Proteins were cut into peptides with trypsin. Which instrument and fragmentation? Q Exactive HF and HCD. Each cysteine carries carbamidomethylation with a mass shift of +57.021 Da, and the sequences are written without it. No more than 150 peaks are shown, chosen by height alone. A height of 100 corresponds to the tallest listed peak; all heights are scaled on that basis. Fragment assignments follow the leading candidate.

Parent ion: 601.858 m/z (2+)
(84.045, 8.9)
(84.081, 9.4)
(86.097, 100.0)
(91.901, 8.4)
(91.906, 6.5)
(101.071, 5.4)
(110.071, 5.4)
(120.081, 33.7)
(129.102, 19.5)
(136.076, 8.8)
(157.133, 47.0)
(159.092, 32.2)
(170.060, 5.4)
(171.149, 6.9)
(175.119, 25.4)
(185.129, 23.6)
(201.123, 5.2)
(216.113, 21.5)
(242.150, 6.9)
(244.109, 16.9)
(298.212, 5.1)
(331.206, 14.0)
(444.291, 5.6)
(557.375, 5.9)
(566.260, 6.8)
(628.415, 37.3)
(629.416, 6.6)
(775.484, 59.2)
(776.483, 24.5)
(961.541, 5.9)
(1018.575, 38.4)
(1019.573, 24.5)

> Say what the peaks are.
86.10 imm. L/I | 120.08 imm. F | 157.13 a2 | 159.09 imm. W | 175.12 y1 | 185.13 b2 | 216.11 internal-GW-CO | 242.15 b3 | 244.11 internal-GW | 298.21 internal-ALL | 331.21 y3 | 444.29 y4 | 557.38 y5 | 628.42 y6 | 629.42 y6 13C | 775.48 y7 | 776.48 y7 13C | 1018.58 y9 | 1019.57 y9 13C

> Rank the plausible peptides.
ALGWFALLGVR 99%